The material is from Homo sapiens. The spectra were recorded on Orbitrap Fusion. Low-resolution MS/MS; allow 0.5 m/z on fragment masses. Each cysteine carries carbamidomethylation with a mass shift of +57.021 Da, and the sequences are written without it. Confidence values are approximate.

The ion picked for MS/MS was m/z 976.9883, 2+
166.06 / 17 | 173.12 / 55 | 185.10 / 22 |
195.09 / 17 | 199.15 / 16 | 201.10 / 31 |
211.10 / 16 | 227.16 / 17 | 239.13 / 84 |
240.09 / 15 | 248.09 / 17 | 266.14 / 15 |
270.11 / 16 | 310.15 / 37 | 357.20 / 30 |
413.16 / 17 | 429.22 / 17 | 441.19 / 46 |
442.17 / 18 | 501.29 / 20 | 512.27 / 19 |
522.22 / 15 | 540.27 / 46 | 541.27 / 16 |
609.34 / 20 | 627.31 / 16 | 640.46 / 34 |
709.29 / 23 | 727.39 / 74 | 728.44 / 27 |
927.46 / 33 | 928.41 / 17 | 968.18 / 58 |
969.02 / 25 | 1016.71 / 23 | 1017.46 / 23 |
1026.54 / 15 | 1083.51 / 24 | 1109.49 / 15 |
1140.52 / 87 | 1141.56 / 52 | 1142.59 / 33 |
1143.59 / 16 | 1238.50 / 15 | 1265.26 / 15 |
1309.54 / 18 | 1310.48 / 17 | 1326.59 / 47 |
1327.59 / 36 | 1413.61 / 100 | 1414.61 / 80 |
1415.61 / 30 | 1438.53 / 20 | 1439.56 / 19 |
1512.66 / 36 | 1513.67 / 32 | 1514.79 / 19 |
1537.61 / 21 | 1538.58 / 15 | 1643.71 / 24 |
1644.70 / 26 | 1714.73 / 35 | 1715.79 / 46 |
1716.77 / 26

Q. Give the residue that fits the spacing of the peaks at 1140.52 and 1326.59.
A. The interval measures 186.07 and matches tryptophan (W), residue mass 186.08.

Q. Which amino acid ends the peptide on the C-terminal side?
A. Arginine, symbol R.

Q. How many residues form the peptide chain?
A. It contains 18 residues.

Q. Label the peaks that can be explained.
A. 185.10 (y1); 211.10 (a2); 239.13 (b2); 310.15 (b3); 413.16 (a4); 429.22 (y3); 441.19 (b4); 442.17 (b4+i); 512.27 (a5); 522.22 (b5-H2O); 540.27 (b5); 541.27 (b5+i); 609.34 (b6-H2O); 627.31 (b6); 709.29 (y6-H2O); 727.39 (y6); 728.44 (y6+i); 927.46 (y8); 928.41 (y8+i); 968.18 (precursor-H2O^2); 1026.54 (y9); 1083.51 (y10); 1140.52 (y11); 1141.56 (y11+i); 1309.54 (y12-NH3); 1310.48 (y12-NH3+i); 1326.59 (y12); 1327.59 (y12+i); 1413.61 (y13); 1414.61 (y13+i); 1512.66 (y14); 1513.67 (y14+i); 1643.71 (y15); 1644.70 (y15+i); 1714.73 (y16); 1715.79 (y16+i)

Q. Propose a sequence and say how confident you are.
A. HTAMVSWGGVSIPNSPFR[+10.0083]
Confidence: very high

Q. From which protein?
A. Filamin-A (FLNA, P21333), residues 743 to 760.

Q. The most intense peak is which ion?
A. That peak, m/z 1413.61, is y13: the last 13 residues (SWGGVSIPNSPFR), charge 1+.

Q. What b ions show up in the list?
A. b2, b3, b4, b5 and b6.

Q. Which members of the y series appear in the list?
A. y1, y3, y6, y8, y9, y10, y11, y12, y13, y14, y15 and y16.